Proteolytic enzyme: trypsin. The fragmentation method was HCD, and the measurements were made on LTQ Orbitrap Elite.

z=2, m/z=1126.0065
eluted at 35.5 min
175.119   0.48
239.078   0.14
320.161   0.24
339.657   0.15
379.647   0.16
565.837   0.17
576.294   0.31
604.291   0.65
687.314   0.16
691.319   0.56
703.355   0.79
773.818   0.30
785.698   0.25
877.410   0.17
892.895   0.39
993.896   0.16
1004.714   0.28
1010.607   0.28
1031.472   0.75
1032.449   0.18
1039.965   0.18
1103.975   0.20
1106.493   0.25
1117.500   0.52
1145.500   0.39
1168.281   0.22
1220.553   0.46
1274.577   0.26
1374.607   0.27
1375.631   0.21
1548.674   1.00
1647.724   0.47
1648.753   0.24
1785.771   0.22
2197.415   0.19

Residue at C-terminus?
Residue: arginine (R).

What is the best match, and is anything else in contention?
TAFFHVC(+71.04)TQNPQDSQWDR (confidence 90%)

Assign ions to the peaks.
175.119: y1, 320.161: b3, 576.294: a5, 604.291: b5, 691.319: y5, 703.355: b6, 877.410: b7, 892.895: y14++, 1039.965: y16++, 1117.500: prec-NH3++, 1145.500: y9, 1220.553: b10, 1374.607: y11, 1647.724: b14